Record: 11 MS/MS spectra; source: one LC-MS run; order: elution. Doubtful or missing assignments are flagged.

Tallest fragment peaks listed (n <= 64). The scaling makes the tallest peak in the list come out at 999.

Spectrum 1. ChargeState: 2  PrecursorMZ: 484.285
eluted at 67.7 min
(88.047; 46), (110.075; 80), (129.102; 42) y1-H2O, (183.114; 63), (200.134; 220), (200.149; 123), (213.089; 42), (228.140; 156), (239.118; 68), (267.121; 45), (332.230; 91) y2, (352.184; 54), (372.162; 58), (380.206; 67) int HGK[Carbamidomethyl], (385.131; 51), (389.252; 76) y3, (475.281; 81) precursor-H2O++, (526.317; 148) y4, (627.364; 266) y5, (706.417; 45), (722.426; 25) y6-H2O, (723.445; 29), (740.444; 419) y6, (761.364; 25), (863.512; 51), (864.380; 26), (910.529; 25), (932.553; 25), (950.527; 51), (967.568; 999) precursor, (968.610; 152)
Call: NILTHGK[Carbamidomethyl]K, probability 65% or NILTH[Carbamidomethyl]GKK, probability 10%
The peaks do not settle the modification site.
Neutral mass: 966.555 Da

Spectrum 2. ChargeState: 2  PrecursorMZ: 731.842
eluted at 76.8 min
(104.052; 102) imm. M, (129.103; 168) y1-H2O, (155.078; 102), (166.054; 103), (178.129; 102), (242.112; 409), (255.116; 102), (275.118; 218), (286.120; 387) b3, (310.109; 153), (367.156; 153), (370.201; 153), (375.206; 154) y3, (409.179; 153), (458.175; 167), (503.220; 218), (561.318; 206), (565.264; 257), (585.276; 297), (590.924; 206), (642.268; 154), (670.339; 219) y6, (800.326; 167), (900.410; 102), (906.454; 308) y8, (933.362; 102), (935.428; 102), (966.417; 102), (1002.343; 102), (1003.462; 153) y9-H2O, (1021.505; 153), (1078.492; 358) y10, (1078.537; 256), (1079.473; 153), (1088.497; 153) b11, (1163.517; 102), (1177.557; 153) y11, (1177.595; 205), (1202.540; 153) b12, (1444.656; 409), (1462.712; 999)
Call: GPMVGN[Deamidated]HVSHANNK, probability 85%
Mods: deamidation on N6
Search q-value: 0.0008
Neutral mass: 1461.669 Da
Order not shown by the fragments: G1-M3, G5-N6, H7-V8, S9-A11, N13-K14

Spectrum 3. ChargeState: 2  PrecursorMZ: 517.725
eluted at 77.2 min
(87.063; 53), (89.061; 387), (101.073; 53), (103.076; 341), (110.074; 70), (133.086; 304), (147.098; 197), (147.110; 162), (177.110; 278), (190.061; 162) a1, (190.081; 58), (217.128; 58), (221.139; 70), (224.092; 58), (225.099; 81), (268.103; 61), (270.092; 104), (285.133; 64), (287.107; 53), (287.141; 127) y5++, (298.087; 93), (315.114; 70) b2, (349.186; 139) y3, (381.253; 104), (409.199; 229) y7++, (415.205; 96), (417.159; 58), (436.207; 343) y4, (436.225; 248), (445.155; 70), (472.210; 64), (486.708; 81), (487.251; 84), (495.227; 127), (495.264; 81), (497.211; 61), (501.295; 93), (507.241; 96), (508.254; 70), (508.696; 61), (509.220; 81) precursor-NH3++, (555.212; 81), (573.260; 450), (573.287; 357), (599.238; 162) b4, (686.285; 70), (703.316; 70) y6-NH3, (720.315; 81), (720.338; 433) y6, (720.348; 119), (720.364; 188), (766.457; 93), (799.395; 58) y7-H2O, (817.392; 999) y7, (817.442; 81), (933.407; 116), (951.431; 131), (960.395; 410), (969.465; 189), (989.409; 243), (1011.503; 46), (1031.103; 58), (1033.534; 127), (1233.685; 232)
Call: [Carbamidomethyl]-C[Carbamidomethyl]PFHSSSR, probability 90%
Mods: carbamidomethylation on the N-terminus and carbamidomethylation on C1
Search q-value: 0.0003
Neutral mass: 1033.435 Da
Order not shown by the fragments: S6-R8

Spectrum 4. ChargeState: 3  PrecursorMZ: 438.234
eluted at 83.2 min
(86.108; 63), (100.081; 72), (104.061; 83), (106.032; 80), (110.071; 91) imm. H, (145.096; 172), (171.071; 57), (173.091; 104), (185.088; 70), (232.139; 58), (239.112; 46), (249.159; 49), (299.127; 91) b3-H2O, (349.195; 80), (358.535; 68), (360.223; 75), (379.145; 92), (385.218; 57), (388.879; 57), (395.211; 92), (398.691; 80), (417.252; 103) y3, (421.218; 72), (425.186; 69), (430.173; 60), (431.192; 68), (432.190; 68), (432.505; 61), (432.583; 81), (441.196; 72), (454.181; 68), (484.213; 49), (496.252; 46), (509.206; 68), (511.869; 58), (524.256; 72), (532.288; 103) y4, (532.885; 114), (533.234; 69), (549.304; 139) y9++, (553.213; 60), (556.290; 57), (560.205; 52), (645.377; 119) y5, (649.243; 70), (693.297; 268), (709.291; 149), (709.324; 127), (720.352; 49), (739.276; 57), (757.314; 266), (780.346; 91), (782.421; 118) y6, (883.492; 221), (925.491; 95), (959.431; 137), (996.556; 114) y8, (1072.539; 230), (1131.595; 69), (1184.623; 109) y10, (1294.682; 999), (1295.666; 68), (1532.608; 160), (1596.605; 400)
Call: QSTITHIDGRK[Carbamidomethyl], probability 35%
Neutral mass: 1311.680 Da

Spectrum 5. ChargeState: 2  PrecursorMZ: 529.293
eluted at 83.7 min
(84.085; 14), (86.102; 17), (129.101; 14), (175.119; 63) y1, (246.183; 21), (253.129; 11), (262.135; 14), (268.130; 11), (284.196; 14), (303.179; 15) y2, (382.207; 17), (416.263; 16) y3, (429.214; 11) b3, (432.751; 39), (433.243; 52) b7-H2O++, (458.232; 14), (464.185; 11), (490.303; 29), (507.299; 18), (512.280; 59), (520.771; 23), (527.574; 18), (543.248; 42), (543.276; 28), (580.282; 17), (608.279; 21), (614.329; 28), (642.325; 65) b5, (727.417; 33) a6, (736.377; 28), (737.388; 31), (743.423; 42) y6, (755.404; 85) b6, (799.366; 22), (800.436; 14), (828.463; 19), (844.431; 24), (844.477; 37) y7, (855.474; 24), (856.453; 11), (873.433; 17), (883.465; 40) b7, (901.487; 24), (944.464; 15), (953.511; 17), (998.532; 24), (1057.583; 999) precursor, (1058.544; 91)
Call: [Carbamidomethyl]-RTNNVLQR, probability 35%
Neutral mass: 1056.571 Da

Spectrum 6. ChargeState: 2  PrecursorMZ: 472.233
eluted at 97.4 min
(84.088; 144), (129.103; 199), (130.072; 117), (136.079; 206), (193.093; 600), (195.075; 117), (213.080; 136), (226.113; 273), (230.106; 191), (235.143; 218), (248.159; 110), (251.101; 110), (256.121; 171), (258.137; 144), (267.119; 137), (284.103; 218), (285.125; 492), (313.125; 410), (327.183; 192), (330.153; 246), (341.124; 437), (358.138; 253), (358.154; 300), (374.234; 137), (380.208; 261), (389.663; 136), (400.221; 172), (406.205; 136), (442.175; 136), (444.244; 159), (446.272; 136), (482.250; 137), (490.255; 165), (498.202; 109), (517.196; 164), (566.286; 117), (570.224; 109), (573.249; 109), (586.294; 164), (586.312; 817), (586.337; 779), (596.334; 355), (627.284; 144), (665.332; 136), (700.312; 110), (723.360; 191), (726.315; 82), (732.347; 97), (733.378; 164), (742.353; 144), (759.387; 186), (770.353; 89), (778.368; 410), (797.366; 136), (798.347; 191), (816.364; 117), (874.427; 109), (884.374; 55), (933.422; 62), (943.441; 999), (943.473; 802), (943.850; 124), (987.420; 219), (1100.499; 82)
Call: unknown
Neutral mass: 942.451 Da

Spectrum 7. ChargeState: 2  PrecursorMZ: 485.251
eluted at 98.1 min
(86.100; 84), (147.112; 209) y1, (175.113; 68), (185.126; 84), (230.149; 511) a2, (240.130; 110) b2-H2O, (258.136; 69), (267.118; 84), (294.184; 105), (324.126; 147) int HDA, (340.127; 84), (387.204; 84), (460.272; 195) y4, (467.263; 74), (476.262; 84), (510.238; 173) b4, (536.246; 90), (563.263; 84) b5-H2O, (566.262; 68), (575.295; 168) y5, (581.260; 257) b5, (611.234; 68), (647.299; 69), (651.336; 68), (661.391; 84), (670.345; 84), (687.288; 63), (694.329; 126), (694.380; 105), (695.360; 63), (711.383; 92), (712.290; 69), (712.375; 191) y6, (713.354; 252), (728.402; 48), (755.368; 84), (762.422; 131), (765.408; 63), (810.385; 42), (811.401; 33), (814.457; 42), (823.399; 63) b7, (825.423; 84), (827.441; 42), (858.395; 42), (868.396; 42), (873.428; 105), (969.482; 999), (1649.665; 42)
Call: [Carbamidomethyl]-SLHDAIEK, probability 50% or SLH[Carbamidomethyl]DAIEK, probability 10%
The peaks do not settle the modification site.
Neutral mass: 968.487 Da

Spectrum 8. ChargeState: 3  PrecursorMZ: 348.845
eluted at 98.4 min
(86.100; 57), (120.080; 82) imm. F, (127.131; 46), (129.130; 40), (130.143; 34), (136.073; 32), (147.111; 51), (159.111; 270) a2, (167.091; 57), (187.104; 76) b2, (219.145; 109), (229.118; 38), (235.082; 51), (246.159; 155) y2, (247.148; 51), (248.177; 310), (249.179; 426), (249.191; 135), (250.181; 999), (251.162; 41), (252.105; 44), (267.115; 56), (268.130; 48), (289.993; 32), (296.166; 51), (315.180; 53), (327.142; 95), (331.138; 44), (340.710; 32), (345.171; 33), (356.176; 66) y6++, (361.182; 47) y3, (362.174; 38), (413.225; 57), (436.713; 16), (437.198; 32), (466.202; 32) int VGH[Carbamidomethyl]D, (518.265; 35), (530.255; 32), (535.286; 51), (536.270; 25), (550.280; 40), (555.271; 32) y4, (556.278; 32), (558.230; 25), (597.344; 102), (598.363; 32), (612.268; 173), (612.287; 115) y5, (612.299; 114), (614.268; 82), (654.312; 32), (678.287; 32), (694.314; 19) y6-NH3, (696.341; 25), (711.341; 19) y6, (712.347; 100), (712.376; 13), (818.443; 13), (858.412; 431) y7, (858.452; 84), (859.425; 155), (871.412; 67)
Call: SVFVGH[Carbamidomethyl]DAR, probability 60%
Neutral mass: 1043.513 Da

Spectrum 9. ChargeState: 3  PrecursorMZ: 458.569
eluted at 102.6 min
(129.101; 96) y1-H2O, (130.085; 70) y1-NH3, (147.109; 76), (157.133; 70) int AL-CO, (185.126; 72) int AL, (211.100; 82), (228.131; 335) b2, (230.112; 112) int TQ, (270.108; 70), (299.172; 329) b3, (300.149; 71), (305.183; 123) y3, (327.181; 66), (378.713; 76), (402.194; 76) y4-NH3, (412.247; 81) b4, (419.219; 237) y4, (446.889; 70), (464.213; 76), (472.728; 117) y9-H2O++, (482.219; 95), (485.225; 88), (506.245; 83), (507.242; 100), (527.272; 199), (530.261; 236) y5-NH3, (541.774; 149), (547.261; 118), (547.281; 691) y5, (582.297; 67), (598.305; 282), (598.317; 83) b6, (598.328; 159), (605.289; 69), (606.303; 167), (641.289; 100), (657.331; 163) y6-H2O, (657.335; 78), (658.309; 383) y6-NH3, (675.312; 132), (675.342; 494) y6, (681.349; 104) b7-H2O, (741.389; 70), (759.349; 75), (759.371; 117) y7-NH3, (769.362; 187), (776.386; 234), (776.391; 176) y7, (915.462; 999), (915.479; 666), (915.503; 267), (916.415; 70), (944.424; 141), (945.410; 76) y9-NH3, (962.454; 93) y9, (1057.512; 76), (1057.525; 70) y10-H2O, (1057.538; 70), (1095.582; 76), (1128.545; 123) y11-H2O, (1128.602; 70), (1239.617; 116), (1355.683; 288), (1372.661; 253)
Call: VQALN[Deamidated]ATQQNSAK, probability 98%
Mods: deamidation on N5
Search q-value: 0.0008
Neutral mass: 1372.685 Da
Order not shown by the fragments: V1-Q2, N5-A6, S11-K13

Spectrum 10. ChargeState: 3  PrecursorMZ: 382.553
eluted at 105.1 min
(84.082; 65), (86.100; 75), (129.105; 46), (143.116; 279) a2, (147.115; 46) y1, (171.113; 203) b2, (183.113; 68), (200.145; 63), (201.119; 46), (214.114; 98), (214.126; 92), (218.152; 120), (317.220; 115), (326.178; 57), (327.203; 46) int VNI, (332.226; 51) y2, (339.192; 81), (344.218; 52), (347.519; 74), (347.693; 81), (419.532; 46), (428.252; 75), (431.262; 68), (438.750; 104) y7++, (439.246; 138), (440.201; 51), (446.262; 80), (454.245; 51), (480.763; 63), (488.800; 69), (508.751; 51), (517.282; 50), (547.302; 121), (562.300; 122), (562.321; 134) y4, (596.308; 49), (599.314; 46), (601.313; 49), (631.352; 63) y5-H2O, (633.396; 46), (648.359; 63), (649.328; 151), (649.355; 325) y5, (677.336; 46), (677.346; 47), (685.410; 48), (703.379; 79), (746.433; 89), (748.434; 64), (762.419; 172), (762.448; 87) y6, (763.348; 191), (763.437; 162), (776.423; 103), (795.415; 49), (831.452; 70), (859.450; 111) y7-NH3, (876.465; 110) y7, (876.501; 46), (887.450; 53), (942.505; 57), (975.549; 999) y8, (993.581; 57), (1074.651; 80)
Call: AVVNISTEK[Carbamidomethyl]K, probability 65% or AVVNISTE[Carbamidomethyl]KK, probability 5%
The peaks do not settle the modification site.
Neutral mass: 1144.637 Da

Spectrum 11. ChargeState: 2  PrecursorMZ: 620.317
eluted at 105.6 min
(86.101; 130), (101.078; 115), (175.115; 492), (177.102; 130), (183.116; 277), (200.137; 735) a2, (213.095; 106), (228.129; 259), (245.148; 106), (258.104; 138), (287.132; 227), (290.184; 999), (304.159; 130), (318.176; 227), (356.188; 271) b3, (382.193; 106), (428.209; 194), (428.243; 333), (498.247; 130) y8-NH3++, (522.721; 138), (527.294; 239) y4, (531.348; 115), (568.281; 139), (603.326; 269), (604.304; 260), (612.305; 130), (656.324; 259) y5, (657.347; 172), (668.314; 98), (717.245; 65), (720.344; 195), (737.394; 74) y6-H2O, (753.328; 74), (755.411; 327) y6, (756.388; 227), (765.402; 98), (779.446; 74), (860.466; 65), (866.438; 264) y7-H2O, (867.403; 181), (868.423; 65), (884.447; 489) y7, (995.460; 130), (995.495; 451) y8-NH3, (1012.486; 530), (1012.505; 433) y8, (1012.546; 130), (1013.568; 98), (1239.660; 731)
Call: NIQEVEVSH[Carbamidomethyl]K, probability 70%
Neutral mass: 1238.619 Da

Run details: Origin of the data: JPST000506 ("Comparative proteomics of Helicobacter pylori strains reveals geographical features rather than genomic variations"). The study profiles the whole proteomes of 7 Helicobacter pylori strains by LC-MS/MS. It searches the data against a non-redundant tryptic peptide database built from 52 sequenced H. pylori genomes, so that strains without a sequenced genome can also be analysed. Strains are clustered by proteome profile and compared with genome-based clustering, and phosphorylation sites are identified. Sample details: organism: Helicobacter pylori. The proteins were cleaved with trypsin.